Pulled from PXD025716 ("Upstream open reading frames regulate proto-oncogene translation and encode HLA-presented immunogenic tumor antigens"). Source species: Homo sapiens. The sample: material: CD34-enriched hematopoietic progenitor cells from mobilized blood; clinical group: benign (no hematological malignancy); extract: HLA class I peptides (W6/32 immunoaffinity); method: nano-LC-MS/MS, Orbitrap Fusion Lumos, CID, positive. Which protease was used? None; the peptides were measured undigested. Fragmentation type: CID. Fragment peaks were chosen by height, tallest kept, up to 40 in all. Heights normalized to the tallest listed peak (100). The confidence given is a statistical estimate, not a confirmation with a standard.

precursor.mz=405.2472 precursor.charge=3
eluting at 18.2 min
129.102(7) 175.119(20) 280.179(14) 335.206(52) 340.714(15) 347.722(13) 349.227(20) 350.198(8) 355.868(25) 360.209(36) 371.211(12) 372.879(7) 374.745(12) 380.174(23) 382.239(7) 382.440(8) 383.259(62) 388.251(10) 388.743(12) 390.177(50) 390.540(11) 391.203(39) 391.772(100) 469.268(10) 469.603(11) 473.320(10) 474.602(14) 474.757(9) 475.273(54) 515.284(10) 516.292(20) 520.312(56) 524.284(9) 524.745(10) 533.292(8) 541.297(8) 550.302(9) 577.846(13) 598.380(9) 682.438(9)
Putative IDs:
#1 RRLWEAVKR 90%
Chemical formula: C54H92N20O12 | Precursor mass error: -0.5 ppm | Explained intensity: 12% | Backbone bonds with an ion: 2 of 8 | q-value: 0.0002 | Taxon: Homo sapiens | Neutral mass: 1212.720 Da
Marked peaks:
y1 +R	175.119
y4 +AVK	473.320
b5^2+	371.211
b8^2+ +AVK	520.312